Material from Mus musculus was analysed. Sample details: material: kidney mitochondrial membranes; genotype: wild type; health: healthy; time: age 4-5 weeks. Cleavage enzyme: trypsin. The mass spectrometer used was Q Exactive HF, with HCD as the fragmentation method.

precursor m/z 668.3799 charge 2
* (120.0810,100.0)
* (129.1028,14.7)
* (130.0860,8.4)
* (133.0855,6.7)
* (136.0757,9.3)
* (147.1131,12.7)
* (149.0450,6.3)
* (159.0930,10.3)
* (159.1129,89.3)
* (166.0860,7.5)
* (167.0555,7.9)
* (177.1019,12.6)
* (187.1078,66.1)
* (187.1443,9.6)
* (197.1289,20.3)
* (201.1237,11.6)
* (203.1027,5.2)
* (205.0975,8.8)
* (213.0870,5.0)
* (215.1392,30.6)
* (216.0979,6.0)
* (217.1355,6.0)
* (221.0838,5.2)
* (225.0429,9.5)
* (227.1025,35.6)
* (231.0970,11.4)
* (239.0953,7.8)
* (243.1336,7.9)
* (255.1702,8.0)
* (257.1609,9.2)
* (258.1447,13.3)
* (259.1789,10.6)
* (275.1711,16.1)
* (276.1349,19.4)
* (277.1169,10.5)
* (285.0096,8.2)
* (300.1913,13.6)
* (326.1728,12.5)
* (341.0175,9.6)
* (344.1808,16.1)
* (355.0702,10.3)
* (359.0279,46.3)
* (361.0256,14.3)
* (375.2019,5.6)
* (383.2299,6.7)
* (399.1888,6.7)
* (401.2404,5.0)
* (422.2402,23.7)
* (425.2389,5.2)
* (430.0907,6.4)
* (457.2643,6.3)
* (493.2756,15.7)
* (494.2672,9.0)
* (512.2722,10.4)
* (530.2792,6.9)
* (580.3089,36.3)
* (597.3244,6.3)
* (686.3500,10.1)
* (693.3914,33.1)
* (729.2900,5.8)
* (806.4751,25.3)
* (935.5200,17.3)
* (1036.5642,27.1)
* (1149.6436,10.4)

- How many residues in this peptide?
  It contains 12 residues.

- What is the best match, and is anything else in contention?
  SVITEILSAFQK
Assignment confidence: 99%
Other contenders: none

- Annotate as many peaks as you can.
  120.0810: Imm-F, 129.1028: y1-H2O, 130.0860: y1-NH3, 147.1131: y1, 159.1129: a2, 187.1078: b2, 187.1443: int. IT-CO, 197.1289: int. IT-H2O, 201.1237: int. LS, 203.1027: int. TE-CO, 213.0870: int. TE-H2O, 215.1392: int. IT, 231.0970: int. TE, 243.1336: int. EI, 257.1609: y2-H2O, 258.1447: y2-NH3, 275.1711: y2, 276.1349: int. FQ, 300.1913: b3, 326.1728: int. ITE-H2O, 344.1808: int. ITE, 383.2299: b4-H2O, 401.2404: b4, 422.2402: y3, 457.2643: int. ITEI, 493.2756: y4, 512.2722: b5-H2O, 530.2792: b5, 580.3089: y5, 693.3914: y6, 806.4751: y7, 935.5200: y8, 1036.5642: y9, 1149.6436: y10

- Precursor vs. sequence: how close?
  The expected m/z is 668.3796, making the error +0.5 ppm.

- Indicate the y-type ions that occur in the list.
  y1, y2, y3, y4, y5, y6, y7, y8, y9 and y10.

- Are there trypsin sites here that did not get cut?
  It has none.

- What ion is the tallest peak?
  Identity of m/z 120.0810: Imm-F - the immonium ion of phenylalanine.